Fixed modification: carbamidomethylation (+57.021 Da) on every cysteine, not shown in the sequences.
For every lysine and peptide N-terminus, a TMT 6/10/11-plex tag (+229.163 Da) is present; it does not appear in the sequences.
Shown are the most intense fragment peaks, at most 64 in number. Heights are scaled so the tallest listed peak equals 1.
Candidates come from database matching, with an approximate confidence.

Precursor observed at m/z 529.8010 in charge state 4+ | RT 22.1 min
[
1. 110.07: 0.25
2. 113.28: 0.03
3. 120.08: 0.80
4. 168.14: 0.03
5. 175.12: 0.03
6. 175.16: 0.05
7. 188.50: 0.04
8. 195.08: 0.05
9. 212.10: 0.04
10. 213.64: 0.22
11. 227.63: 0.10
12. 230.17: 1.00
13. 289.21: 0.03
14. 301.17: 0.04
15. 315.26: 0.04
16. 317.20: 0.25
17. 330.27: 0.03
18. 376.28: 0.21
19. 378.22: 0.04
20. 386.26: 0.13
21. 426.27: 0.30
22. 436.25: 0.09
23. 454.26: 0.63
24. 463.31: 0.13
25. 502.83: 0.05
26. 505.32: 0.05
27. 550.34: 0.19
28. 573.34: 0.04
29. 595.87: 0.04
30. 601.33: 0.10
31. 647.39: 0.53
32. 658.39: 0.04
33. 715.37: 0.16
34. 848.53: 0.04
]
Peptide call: SHFNPNWKPSSK [99%]
Mods: only the fixed ones
Share of listed intensity explained: 87%
Bond coverage: 10 of 11
Source protein: Homogentisate 1,2-dioxygenase (hgd, Q6P2V4)
Protein positions: 432-443
Stretches of unproven order: P5-N6
Matched peaks: 230.17 [cleaved tag]; 120.08 [Imm-F]; 454.26 [b(2)]; 647.39 [y(4)]; 426.27 [a(2)]; 110.07 [Imm-H]; 317.20 [b(1)]; 376.28 [y(1)]; 550.34 [y(3)]; 715.37 [b(4)]; 463.31 [y(2)]; 601.33 [b(3)]; 227.63 [b(2)^2+]; 436.25 [b(2)-H2O]; 502.83 [y(5)^2+]; 212.10 [NP internal]; 595.87 [y(6)^2+]; 301.17 [b(3)^2+]; 573.34 [a(3)]; 658.39 [NWK internal]; 289.21 [a(1)]

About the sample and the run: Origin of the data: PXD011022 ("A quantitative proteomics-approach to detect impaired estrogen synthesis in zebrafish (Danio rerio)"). Sample from Danio rerio. Recorded for this sample: material: liver; time: 21 days exposure. Protein cleavage by trypsin. MS instrument: Q Exactive.